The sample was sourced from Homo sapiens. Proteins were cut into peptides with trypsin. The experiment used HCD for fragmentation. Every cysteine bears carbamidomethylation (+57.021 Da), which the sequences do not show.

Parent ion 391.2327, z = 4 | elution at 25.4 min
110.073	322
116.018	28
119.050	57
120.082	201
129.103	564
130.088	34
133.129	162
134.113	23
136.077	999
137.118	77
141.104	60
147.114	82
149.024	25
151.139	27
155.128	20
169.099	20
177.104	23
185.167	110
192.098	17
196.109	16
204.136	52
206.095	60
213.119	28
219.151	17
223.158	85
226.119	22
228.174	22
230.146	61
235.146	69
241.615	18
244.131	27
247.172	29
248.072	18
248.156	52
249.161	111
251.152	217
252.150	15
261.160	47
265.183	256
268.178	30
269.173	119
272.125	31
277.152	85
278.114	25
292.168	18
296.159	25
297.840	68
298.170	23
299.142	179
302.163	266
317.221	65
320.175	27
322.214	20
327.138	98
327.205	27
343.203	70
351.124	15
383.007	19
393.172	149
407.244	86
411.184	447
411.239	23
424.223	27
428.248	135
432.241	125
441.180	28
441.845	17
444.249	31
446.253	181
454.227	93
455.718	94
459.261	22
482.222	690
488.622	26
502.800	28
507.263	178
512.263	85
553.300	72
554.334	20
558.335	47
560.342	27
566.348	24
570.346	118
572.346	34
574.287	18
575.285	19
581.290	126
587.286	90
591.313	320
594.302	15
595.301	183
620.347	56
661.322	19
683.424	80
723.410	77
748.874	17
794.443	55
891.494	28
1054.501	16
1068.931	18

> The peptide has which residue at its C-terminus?
Lysine, symbol K.

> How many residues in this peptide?
14 residues in total.

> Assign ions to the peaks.
y1-H2O 129.103, y1-NH3 130.088, immonium Y 136.077, y1 147.114, y2 204.136, b2 228.174, y8 3+ 297.840, y3 317.221, b6-H2O 2+ 327.205, b3 343.203, y11 3+ 407.244, y4 432.241, int DSKL 444.249, y8 2+ 446.253, int KDSK 459.261, y9 2+ 502.800, b5 558.335, y5 560.342, int PAYKD 575.285, y6 723.410, y7 794.443, y8 891.494

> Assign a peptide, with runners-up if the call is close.
VKDSKLPAYKDLGK [0.99]

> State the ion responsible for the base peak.
mz=136.077; ion=immonium Y; description=the immonium ion of tyrosine